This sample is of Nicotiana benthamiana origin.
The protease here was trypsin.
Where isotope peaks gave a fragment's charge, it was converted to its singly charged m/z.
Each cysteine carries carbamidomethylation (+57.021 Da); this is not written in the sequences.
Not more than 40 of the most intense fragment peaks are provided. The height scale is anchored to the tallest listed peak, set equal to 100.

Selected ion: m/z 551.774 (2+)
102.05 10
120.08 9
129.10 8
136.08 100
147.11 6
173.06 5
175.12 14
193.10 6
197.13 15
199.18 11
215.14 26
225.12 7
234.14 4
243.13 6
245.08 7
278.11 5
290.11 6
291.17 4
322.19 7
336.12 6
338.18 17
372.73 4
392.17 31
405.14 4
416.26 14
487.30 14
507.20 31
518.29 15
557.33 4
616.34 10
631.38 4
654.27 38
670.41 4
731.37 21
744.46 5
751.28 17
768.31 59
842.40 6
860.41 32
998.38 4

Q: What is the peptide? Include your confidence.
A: EIEDEAGALR
Certainty: 0.99
Other candidates: none

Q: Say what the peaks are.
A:
102.05 → a(1)
175.12 → y(1)
215.14 → a(2)
225.12 → b(2)-H2O
243.13 → b(2)
416.26 → y(4)
487.30 → y(5)
616.34 → y(6)
731.37 → y(7)
842.40 → y(8)-H2O
860.41 → y(8)